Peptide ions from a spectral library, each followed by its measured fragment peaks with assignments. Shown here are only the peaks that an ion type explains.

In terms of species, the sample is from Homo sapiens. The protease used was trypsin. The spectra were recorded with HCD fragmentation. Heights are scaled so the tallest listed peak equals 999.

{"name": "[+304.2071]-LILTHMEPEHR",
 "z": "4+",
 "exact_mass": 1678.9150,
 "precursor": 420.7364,
 "mz": [110.071, 156.592, 175.119, 211.119, 221.103, 239.114, 241.112, 269.106, 269.640, 295.151, 305.215, 312.178, 312.476, 334.187, 352.198, 370.154, 380.139, 390.304, 398.148, 418.299, 423.209, 432.785, 441.220, 441.792, 459.204, 468.211, 499.195, 503.388, 509.728, 518.734, 521.245, 531.383, 538.272, 571.830, 575.276, 644.466, 649.303, 667.314, 727.503, 745.514, 780.341, 781.334, 798.354, 935.415],
 "intensity": [999, 58, 319, 63, 67, 260, 39, 134, 72, 59, 397, 450, 47, 52, 91, 89, 98, 294, 67, 947, 59, 44, 70, 64, 37, 271, 48, 55, 35, 77, 48, 387, 517, 36, 41, 92, 83, 241, 54, 93, 69, 46, 588, 82],
 "ion": ["Imm-H", "y_2++", "y_1", "internal-TH-CO", "internal-TH-H2O", "internal-TH", "internal-HM-CO", "internal-HM", "y_4++", "y_2-NH3", "whole tag", "y_2", "y_7+++", "internal-LTH-H2O", "internal-LTH", "internal-THM", "internal-HME-H2O", "a_1", "internal-HME", "b_1", "y_3-H2O", "b_5-H2O++", "y_3", "b_5++", "y_7-H2O++", "y_7++", "internal-THME", "a_2", "y_8-H2O++", "y_8++", "y_4-NH3", "b_2", "y_4", "b_7++", "y_9++", "b_3", "y_5-H2O", "y_5", "b_4-H2O", "b_4", "y_6-H2O", "y_6-NH3", "y_6", "y_7"]}
Assignment confidence: 99%

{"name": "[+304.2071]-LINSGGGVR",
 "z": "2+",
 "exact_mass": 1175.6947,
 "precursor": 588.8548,
 "mz": [112.087, 158.092, 175.119, 257.160, 305.215, 314.183, 331.208, 371.203, 388.229, 390.304, 418.300, 428.225, 445.250, 515.257, 531.383, 532.282, 579.849, 580.342, 629.298, 645.426, 646.325, 732.457, 742.384, 759.408, 789.478, 846.502, 886.496, 903.522],
 "intensity": [164, 329, 999, 152, 287, 119, 73, 118, 82, 206, 613, 96, 184, 103, 370, 227, 116, 87, 338, 316, 349, 89, 119, 502, 87, 167, 74, 613],
 "ion": ["Imm-R-NH3", "y_1-NH3", "y_1", "y_2-NH3", "whole tag", "y_3-NH3", "y_3", "y_4-NH3", "y_4", "a_1", "b_1", "y_5-NH3", "y_5", "y_6-NH3", "b_2", "y_6", "precursor-H2O++", "precursor-NH3++", "y_7-NH3", "b_3", "y_7", "b_4", "y_8-NH3", "y_8", "b_5", "b_6", "b_7-NH3", "b_7"]}
Assignment confidence: 99%

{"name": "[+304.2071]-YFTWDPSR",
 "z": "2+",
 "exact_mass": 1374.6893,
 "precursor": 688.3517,
 "mz": [112.087, 120.081, 157.097, 158.092, 159.091, 175.119, 185.092, 245.124, 262.150, 305.214, 341.193, 342.176, 359.203, 440.283, 457.204, 468.278, 615.346, 698.384, 716.394, 908.427, 1017.499],
 "intensity": [28, 13, 11, 44, 24, 261, 31, 49, 13, 27, 79, 112, 999, 40, 17, 83, 44, 11, 50, 17, 119],
 "ion": ["Imm-R-NH3", "Imm-F", "internal-PS-CO", "y_1-NH3", "Imm-W", "y_1", "internal-PS", "y_2-NH3", "y_2", "whole tag", "y_3-H2O", "y_3-NH3", "y_3", "a_1", "y_4-NH3", "b_1", "b_2", "b_3-H2O", "b_3", "y_7", "b_5"]}
Assignment confidence: 99%